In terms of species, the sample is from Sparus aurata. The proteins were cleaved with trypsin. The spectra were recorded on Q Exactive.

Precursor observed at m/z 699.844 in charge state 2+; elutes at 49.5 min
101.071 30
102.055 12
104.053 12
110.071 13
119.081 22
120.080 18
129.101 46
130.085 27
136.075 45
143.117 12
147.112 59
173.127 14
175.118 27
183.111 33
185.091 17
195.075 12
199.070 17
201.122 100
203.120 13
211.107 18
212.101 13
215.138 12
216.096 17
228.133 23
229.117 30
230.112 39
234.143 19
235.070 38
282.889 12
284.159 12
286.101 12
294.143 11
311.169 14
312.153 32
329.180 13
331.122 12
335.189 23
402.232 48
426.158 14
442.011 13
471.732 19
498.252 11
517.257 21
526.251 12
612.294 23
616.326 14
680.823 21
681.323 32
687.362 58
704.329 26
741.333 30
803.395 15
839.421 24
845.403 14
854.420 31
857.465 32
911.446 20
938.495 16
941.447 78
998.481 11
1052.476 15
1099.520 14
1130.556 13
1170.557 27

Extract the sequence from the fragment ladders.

The 2+ precursor ion, m/z 699.844, has neutral mass 1397.673 Da.

y series, reading in from the C-terminus, initial value water plus a proton (19.018):
y1 147.112: +128.094 = K
y2 234.143: +87.031 = S
y3 335.189: +101.046 = T
y4 498.252: +163.063 = Y
y5 612.294: +114.042 = N
y6 741.333: +129.039 = E
y7 854.420: +113.087 = L/I
y8 941.447: +87.027 = S
y10 1170.557: +229.110 = a mass that would fit Q + T
From the end of the y ladder to the whole peptide (MH+): 228.12 = a mass that would fit D + L/I, or E + V

From these steps alone: [gap 228.12][gap 229.110]SLENYTSK. L = Leu or Ile.

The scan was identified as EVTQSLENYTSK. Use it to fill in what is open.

The gap of 228.12 is EV, calculated 228.111.
The gap of 229.110 is TQ, calculated 229.106.
Whole peptide: calculated 1397.667 Da, measured 1397.673.

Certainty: near certain
Peak identities: 147.112: y1 | 234.143: y2 | 335.189: y3 | 498.252: y4 | 612.294: y5 | 741.333: y6 | 854.420: y7 | 941.447: y8 | 1170.557: y10 | 229.117: b2 | 129.101: y1-H2O | 130.085: y1-NH3 | 1052.476: y9-NH3 | 526.251: y9-H2O²⁺ | 211.107: b2-H2O | 312.153: b3-H2O | 102.055: a1 | 201.122: a2 | 311.169: int VTQ-H2O | 329.180: int VTQ | 101.071: Imm-Q | 136.075: Imm-Y